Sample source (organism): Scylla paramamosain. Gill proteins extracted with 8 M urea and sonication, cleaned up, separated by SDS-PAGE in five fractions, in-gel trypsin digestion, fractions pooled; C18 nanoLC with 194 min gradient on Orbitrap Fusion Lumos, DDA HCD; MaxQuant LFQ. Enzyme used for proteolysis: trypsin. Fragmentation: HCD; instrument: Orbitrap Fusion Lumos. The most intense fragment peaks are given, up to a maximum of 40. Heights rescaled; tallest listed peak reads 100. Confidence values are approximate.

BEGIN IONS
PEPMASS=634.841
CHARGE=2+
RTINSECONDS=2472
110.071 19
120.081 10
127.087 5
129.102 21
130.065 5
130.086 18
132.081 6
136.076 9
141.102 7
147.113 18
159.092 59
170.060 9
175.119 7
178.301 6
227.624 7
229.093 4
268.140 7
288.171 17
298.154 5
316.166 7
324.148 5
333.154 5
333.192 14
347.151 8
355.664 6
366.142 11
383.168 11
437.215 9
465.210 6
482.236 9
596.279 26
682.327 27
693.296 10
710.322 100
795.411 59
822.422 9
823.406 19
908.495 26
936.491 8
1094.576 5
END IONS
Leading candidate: (pyro)-QRDVNNILWK
Estimated probability: 0.99
Monoisotopic mass: 1267.6673 Da
Bond coverage: 8 of 9
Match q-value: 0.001
Identified fragments:
- y1-H2O+, 129.102
- y1-NH3+, 130.086
- y1+, 147.113
- imm W, 159.092
- int NN, 229.093
- b2+, 268.140
- y2-NH3+, 316.166
- y2+, 333.192
- b6-NH3++, 347.151
- b6++, 355.664
- b3-NH3+, 366.142
- b3+, 383.168
- b4-NH3+, 465.210
- b4+, 482.236
- b5+, 596.279
- a6+, 682.327
- b6-NH3+, 693.296
- b6+, 710.322
- a7+, 795.411
- b7+, 823.406
- a8+, 908.495
- b8+, 936.491